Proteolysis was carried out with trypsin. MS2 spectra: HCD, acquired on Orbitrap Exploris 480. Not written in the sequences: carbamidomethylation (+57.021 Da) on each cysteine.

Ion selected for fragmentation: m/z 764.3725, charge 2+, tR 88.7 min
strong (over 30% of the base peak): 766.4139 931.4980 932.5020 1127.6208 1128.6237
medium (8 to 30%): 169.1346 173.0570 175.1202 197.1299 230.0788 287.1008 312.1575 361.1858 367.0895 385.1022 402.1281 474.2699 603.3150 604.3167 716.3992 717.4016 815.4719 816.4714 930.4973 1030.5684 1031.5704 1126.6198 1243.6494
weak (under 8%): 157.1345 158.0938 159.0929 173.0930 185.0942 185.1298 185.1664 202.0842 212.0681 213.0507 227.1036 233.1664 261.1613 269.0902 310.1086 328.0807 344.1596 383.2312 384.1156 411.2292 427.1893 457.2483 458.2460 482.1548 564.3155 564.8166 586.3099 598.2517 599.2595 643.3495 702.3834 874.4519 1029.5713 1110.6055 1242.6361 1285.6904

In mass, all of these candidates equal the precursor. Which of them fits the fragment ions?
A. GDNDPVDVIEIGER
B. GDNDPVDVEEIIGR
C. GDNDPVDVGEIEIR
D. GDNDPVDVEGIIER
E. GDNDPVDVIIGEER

A, that is, GDNDPVDVIEIGER. Matched ions (b and y): 13 for A, 10 for B, 10 for C, 10 for D and 11 for E.

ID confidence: high, 99%
Peaks accounted for:
- 175.1202: y1
- 361.1858: y3
- 474.2699: y4
- 603.3150: y5
- 716.3992: y6
- 815.4719: y7
- 930.4973: y8
- 1029.5713: y9
- 1126.6198: y10
- 173.0570: b2
- 287.1008: b3
- 402.1281: b4
- 598.2517: b6
- 158.0938: y1-NH3
- 344.1596: y3-NH3
- 457.2483: y4-NH3
- 269.0902: b3-H2O
- 384.1156: b4-H2O
- 385.1022: b4-NH3
- 482.1548: b5-NH3
- 312.1575: int. DPV
- 411.2292: int. PVDV